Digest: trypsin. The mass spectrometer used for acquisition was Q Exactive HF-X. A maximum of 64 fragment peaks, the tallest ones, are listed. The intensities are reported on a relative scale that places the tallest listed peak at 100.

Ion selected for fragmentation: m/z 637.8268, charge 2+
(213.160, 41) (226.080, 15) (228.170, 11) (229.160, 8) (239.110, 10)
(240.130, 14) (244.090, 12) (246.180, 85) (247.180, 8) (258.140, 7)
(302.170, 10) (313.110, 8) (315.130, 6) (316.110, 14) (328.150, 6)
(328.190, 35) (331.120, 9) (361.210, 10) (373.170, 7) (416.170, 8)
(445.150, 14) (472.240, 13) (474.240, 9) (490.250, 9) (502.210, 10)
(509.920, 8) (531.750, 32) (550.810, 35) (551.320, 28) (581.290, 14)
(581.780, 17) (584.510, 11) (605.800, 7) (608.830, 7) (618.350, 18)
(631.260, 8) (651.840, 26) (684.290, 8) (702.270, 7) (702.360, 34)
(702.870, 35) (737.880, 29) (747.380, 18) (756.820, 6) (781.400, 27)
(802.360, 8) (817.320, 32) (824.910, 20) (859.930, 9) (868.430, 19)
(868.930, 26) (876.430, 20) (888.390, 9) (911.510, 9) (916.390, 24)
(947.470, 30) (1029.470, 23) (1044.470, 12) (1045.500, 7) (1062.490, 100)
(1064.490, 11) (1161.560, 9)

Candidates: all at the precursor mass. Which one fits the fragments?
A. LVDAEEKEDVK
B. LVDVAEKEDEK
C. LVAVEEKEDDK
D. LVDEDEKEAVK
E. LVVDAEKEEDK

Answer: A
Tally of matched b and y ions: 15 for A, 8 for B, 5 for C, 10 for D and 5 for E.

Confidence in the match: 0.99
Fragment matches: 213.160 (b_2) | 228.170 (y_2-H2O) | 246.180 (y_2) | 328.190 (b_3) | 361.210 (y_3) | 373.170 (internal KED) | 472.240 (y_4-H2O) | 474.240 (y_8²⁺) | 490.250 (y_4) | 502.210 (internal EKED) | 531.750 (y_9²⁺) | 581.290 (y_10²⁺) | 618.350 (y_5) | 747.380 (y_6) | 876.430 (y_7) | 947.470 (y_8) | 1029.470 (b_9) | 1044.470 (y_9-H2O) | 1062.490 (y_9) | 1161.560 (y_10)